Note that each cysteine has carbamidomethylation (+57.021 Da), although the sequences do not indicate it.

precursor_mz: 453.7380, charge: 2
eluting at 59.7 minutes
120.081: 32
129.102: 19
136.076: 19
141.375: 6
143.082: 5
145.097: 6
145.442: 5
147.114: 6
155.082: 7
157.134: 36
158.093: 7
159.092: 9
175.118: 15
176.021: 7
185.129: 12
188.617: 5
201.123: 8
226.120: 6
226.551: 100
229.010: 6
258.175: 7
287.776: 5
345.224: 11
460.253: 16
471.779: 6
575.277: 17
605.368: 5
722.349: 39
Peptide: ALFDDLGR
Estimated confidence: almost certain
Modifications: none; Elemental formula: C40H63N11O13; Calculated mass: 905.4607 Da; Mass error: +0.8 ppm; Share of listed intensity explained: 44%; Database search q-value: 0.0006
Annotation: 120.081 (immonium F), 157.134 (a2), 158.093 (y1-17), 175.118 (y1), 185.129 (b2), 345.224 (y3), 460.253 (y4), 575.277 (y5), 722.349 (y6)

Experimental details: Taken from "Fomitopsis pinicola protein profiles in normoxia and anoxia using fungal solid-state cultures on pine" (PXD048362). The sample is from Fomitopsis pinicola. The proteins were cleaved with trypsin. Mass spectrometer used: Orbitrap Exploris 480.